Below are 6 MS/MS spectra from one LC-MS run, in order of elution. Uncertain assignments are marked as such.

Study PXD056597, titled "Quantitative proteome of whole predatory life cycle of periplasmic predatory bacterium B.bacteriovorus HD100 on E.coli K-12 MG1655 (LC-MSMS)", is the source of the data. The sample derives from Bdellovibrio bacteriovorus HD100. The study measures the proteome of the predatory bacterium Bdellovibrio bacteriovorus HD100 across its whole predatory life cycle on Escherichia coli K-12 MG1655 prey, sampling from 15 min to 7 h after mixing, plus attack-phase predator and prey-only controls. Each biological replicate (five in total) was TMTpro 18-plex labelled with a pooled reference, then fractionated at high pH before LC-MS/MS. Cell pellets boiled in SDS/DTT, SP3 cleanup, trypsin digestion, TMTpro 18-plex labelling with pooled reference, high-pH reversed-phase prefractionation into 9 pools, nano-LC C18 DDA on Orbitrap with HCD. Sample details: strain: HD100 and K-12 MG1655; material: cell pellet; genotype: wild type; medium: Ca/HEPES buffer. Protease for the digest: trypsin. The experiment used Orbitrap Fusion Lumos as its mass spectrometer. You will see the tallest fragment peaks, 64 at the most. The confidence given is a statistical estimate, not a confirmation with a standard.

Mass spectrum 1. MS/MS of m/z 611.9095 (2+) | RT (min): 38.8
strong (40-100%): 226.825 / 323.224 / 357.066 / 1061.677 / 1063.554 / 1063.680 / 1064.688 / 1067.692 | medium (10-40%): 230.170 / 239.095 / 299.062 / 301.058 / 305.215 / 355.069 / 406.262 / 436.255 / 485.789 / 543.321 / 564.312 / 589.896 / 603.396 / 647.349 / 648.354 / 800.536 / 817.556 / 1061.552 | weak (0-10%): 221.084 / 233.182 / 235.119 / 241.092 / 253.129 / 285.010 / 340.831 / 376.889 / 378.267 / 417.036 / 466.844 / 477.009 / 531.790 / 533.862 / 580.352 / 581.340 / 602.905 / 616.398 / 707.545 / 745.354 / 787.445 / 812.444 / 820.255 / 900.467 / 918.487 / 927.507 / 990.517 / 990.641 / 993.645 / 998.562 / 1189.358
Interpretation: unknown

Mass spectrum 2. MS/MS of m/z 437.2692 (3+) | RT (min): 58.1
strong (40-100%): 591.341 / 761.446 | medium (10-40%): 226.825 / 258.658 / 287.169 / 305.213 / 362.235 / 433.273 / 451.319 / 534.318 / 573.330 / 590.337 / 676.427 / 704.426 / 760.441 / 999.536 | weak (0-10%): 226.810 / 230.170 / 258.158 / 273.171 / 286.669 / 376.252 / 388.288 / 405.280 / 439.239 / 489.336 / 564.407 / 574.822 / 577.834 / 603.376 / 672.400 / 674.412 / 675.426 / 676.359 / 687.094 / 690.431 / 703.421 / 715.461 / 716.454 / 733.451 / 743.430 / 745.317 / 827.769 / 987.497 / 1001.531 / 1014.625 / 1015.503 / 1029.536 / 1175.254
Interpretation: unassigned

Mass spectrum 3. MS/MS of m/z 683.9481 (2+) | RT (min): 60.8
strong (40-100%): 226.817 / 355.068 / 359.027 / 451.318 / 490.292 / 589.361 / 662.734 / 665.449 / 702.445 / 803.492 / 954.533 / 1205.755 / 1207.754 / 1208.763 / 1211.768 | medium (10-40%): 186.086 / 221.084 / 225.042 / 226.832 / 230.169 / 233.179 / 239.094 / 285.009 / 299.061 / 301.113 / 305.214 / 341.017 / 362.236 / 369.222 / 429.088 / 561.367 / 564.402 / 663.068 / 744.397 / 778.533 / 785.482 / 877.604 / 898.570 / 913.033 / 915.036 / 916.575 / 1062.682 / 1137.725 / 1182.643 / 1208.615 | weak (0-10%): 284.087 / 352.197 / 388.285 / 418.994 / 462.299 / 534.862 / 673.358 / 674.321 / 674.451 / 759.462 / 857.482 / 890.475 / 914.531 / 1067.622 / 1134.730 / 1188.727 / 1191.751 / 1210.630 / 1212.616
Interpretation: [+304.2071]-GQVITLK[+304.2071]
Match confidence: 0.45
Alternatives: [+304.2071]-GQVITIK[+304.2071] 0.45
I/L variants: identical fragment masses.
Annotated peaks, assuming the first: 305.214: intact tag; 362.236: b1; 451.318: y1; 462.299: a2; 490.292: b2; 561.367: a3; 564.402: y2; 589.361: b3; 665.449: y3; 674.451: a4; 702.445: b4; 778.533: y4; 785.482: b5-H2O; 803.492: b5; 877.604: y5; 898.570: b6-H2O; 916.575: b6

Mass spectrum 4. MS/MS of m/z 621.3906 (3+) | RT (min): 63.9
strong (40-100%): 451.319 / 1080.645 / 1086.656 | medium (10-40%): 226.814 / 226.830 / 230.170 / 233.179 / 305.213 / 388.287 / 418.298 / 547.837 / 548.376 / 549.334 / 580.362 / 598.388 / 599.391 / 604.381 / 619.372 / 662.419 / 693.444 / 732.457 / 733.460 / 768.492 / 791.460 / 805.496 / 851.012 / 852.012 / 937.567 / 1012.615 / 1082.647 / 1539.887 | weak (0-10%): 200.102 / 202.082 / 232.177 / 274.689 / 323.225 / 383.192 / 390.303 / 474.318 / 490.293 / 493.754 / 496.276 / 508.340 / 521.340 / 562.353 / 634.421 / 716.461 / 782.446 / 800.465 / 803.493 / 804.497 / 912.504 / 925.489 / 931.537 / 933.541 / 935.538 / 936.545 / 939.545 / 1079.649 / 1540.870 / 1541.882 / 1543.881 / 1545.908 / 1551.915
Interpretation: no reliable match

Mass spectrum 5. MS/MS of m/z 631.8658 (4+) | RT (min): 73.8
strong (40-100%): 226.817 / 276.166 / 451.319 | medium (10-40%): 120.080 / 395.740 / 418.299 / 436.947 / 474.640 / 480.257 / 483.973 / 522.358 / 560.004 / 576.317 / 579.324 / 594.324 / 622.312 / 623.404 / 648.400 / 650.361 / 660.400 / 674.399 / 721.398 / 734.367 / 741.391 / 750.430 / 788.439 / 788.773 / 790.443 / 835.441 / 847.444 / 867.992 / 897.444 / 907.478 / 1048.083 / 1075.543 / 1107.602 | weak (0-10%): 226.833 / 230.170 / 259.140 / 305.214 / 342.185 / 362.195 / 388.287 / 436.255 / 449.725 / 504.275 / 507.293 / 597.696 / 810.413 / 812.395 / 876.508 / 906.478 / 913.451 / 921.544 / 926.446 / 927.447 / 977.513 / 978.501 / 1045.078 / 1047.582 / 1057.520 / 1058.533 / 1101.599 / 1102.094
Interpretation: [+304.2071]-RLTDNK[+304.2071]IPMLTELDTR
Match confidence: 0.80
Annotated peaks: 259.140: y2-NH3; 276.166: y2; 305.214: intact tag; 342.185: internal IPM; 395.740: b4++; 483.973: b7+++; 504.275: y4; 560.004: b9+++; 597.696: b10+++; 660.400: b6-NH3++; 674.399: b12+++; 734.367: y6; 750.430: b14+++; 847.444: y7; 867.992: y12++; 978.501: y8; 1075.543: y9
Another precursor seems to contribute: [+304.2071]-MASFSSAANAAVAAYR (3+, m/z 631.33): 480.257: y4; 507.293: b2; 579.324: y5; 594.324: b3; 650.361: y6; 721.398: y7; 741.391: b4; 835.441: y8; 906.478: y9; 977.513: y10

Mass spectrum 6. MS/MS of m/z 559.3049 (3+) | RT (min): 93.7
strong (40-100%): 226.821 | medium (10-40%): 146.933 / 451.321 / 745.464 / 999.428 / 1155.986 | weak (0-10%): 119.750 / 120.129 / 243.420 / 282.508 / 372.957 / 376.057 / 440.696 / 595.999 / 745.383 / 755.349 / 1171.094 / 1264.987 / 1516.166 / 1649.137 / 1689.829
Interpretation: unknown